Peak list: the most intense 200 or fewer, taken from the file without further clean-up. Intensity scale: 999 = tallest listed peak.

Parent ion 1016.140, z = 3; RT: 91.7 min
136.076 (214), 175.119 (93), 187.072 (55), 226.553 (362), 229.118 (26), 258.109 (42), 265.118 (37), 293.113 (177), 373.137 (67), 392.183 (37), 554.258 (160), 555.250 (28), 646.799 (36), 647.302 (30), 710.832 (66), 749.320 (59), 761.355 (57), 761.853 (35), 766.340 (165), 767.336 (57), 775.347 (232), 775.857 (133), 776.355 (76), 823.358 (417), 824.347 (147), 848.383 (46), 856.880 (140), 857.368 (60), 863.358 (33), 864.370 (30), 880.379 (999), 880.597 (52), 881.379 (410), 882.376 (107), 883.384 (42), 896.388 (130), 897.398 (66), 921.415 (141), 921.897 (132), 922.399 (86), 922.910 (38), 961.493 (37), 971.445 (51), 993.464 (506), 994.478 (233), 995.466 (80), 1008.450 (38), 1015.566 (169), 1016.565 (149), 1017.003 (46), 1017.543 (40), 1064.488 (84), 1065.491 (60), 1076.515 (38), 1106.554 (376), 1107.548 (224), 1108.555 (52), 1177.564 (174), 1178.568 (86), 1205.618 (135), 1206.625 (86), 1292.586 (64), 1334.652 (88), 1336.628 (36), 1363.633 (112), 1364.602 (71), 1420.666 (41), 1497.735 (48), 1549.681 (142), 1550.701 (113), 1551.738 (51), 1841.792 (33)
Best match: TDAN(-nh3)GVAHFPAIDAGEYEVIIGGPDSYER (65%)
Observed mass: 3045.398 Da
Ion assignments: 136.076 -> Imm-Y, 175.119 -> y1, 187.072 -> int. DA, 229.118 -> int. ID, 258.109 -> int. AGE, 265.118 -> int. EY-CO, 293.113 -> int. EY, 373.137 -> int. DAGE, 392.183 -> int. YEV, 554.258 -> y4, 646.799 -> b13++, 647.302 -> b13++ isotope, 710.832 -> b15++, 749.320 -> b8, 766.340 -> y6, 775.347 -> b16++, 823.358 -> y7, 848.383 -> b17-NH3++, 856.880 -> b17++, 863.358 -> y8-NH3, 880.379 -> y8, 881.379 -> y8 isotope, 882.376 -> y8 2nd isotope, 883.384 -> y8 3rd isotope, 896.388 -> b9, 897.398 -> b9 isotope, 921.415 -> b18++, 993.464 -> y9, 1064.488 -> b11, 1065.491 -> b11 isotope, 1106.554 -> y10, 1107.548 -> y10 isotope, 1108.555 -> y10 2nd isotope, 1177.564 -> b12, 1178.568 -> b12 isotope, 1205.618 -> y11, 1206.625 -> y11 isotope, 1292.586 -> b13, 1334.652 -> y12, 1363.633 -> b14, 1420.666 -> b15, 1497.735 -> y13, 1549.681 -> b16, 1841.792 -> b18

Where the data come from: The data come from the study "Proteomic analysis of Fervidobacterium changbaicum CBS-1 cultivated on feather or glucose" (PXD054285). The specimen is from Fervidobacterium changbaicum. Sample details: strain: CBS-1; genome: CP026721. Proteolysis: trypsin. Tandem mass spectra were obtained on Orbitrap Exploris 480.